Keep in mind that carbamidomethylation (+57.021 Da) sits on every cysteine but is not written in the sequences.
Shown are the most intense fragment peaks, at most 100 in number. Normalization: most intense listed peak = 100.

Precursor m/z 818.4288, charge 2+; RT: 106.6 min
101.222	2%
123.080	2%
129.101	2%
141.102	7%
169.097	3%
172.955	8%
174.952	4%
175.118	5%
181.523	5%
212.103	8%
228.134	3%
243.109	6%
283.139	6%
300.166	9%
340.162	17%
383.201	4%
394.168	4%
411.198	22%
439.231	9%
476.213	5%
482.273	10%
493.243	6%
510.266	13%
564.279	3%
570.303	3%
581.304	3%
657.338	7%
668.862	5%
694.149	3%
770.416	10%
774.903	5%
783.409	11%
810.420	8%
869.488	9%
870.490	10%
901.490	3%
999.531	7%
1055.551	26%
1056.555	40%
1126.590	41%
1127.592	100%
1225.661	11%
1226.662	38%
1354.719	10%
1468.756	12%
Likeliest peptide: APNQVAGEVLSFFTR - 99%
Elemental formula: C74H114N20O22 | Monoisotopic mass: 1634.8417 Da | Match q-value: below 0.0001 | Protein match: Protein COFACTOR ASSEMBLY OF COMPLEX C SUBUNIT B ccb1 (KIW84_033119, A0A9D4Y0G2) | Residues: 118-132 | Neutral mass: 1634.843 Da
Labelled peaks: 141.102 [a2+] | 169.097 [b2+] | 175.118 [y1+] | 228.134 [int. VAG] | 283.139 [b3+] | 340.162 [int. PNQ] | 383.201 [a4+] | 394.168 [b4-NH3+] | 411.198 [b4+] | 439.231 [int. PNQV] | 482.273 [a5+] | 493.243 [b5-NH3+] | 510.266 [b5+] | 564.279 [b6-NH3+] | 570.303 [y4+] | 581.304 [b6+] | 657.338 [y5+] | 770.416 [y6+] | 869.488 [y7+] | 870.490 [y7+ isotope] | 1055.551 [y9+] | 1126.590 [y10+] | 1225.661 [y11+]

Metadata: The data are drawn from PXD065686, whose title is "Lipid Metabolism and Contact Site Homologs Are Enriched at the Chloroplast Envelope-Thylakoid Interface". The biological material was derived from Lathyrus oleraceus. Experimental condition: material: chloroplast membrane fraction; extract: sucrose gradient membrane fraction, in-gel tryptic digest. The digesting enzyme was trypsin. These spectra were measured on Orbitrap Eclipse.